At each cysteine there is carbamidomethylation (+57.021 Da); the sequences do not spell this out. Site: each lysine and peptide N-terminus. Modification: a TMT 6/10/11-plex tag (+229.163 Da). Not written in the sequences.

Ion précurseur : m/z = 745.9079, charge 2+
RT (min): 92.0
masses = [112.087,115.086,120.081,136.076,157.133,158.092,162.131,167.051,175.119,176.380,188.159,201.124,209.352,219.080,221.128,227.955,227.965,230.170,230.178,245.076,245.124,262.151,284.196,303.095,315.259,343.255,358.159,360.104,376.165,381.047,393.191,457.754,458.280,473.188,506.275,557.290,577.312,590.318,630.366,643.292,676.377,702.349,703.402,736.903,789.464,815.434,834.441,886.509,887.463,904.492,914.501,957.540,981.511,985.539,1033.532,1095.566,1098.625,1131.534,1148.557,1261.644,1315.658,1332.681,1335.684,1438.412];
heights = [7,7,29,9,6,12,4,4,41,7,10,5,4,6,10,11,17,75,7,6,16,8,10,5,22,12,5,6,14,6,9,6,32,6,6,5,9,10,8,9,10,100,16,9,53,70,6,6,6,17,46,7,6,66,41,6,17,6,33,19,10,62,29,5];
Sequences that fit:
1) LDEDIVALMSR - firm, 99%
Mods: only the fixed ones; Formula: C61[13C]4H112N15[15N]O21S; Monoisotopic mass: 1489.8013 Da; Share of listed intensity explained: 70%; Protein: DNA topoisomerase 2 (Top2, P15348); Location: 212-222; Precursor neutral mass: 1489.801 Da; Order not shown by the fragments: none
Ions assigned: 112.087 -> immonium R-NH3; 158.092 -> y1-NH3+; 175.119 -> y1+; 219.080 -> internal MS; 230.170 -> cleaved tag; 245.076 -> internal DE; 245.124 -> y2-NH3+; 262.151 -> y2+; 284.196 -> internal IVA; 315.259 -> a1+; 343.255 -> b1+; 358.159 -> internal EDI; 360.104 -> internal DED; 376.165 -> y3-NH3+; 393.191 -> y3+; 458.280 -> b2+; 473.188 -> internal DEDI; 506.275 -> y4+; 577.312 -> y5+; 676.377 -> y6+; 702.349 -> b4+; 736.903 -> p-H2O++; 789.464 -> y7+; 815.434 -> b5+; 886.509 -> a6+; 887.463 -> y8-NH3+; 904.492 -> y8+; 914.501 -> b6+; 957.540 -> a7+; 985.539 -> b7+; 1033.532 -> y9+; 1098.625 -> b8+; 1131.534 -> y10-NH3+; 1148.557 -> y10+

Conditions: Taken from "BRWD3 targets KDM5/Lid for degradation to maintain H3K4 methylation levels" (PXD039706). The biological source of the sample is Drosophila melanogaster. Sample conditions: material: embryos; time: 18-24 h after egg laying; extract: anti-HA immunoprecipitation; mixed conditions: BRWD3-HA IP and Oregon-R control IP, 3 replicates each. Cleavage enzyme: trypsin. Measured on Orbitrap Fusion (HCD).